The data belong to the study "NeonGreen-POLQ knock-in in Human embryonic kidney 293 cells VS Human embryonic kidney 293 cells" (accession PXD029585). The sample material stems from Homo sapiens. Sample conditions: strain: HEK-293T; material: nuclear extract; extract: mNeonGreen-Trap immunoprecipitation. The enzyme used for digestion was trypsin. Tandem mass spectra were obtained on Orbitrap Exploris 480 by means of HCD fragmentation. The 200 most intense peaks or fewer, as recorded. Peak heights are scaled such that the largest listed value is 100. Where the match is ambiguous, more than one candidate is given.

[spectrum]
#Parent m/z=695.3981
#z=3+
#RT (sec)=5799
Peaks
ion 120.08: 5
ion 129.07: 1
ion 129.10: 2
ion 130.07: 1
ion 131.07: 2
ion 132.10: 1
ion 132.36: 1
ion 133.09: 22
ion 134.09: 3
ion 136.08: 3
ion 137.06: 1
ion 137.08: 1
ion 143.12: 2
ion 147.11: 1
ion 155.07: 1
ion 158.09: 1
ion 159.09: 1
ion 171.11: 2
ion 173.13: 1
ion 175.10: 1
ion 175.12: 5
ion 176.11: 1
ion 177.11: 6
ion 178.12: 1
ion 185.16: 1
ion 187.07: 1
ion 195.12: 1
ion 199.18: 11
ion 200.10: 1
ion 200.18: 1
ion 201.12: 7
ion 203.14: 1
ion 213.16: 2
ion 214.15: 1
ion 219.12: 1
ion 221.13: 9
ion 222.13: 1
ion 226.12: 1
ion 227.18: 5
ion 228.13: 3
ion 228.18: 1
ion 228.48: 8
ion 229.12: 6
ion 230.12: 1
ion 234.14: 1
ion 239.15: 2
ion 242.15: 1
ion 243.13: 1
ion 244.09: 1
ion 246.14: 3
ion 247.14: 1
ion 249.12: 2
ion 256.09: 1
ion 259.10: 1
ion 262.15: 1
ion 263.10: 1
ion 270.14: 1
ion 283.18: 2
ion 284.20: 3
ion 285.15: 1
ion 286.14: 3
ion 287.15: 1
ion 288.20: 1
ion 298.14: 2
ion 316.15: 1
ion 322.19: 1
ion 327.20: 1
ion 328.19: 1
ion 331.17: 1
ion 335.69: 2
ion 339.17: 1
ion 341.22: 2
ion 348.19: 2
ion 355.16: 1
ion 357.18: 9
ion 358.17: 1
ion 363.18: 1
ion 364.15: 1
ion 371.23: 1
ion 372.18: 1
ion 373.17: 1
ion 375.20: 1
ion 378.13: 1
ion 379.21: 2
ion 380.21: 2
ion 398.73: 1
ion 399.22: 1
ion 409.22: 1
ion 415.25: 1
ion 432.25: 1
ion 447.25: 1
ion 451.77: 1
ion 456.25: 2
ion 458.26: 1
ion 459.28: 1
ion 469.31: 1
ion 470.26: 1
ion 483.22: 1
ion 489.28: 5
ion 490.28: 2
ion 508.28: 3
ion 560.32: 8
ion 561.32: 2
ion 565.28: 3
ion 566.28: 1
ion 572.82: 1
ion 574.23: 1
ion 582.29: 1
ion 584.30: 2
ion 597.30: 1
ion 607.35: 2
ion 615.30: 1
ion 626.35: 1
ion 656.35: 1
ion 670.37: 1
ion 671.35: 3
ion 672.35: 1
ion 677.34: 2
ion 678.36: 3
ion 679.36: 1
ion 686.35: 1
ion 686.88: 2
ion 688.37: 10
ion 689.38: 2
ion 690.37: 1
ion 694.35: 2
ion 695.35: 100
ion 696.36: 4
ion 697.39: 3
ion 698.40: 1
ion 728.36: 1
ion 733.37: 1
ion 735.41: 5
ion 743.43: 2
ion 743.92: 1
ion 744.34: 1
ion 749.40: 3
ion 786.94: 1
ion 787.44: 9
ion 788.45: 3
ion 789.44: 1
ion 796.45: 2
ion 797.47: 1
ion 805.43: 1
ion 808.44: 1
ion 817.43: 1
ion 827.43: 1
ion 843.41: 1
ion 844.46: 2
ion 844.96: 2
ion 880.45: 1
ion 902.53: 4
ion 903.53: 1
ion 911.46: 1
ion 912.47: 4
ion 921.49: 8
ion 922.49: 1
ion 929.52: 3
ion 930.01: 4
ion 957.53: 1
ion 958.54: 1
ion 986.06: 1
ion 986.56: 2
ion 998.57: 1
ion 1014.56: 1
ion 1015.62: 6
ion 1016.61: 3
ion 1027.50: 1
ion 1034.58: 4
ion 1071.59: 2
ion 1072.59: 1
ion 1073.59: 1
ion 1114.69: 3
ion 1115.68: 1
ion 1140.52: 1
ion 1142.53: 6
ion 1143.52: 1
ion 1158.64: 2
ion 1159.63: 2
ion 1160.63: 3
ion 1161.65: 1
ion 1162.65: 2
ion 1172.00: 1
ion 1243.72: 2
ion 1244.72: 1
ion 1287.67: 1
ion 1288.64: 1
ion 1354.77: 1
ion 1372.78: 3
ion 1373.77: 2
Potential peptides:
1. ILGLDSLEEVLDVKLVNSK, 0.99
Modified residues: none
Calculated monoisotopic mass: 2083.1776 Da
Backbone bonds with an ion: 15 of 18
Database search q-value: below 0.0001
Species: Homo sapiens
Neutral mass: 2083.172 Da
Order not fixed by the main ion series: D12-L15
Identified fragments: {"129.10": "y1-18", "147.11": "y1", "199.18": "a2", "200.18": "a2 isotope", "227.18": "b2", "228.18": "b2 isotope", "234.14": "y2", "284.20": "b3", "348.19": "y3", "447.25": "y4", "451.77": "y8^2+", "686.88": "y12^2+", "743.43": "y13^2+", "743.92": "y13^2+ isotope", "786.94": "y14^2+", "844.46": "y15^2+", "844.96": "y15^2+ isotope", "902.53": "y8", "903.53": "y8 isotope", "929.52": "y17^2+", "986.06": "y18^2+", "986.56": "y18^2+ isotope", "998.57": "y9-17", "1015.62": "y9", "1114.69": "y10", "1243.72": "y11", "1244.72": "y11 isotope", "1354.77": "y12-18", "1372.78": "y12"}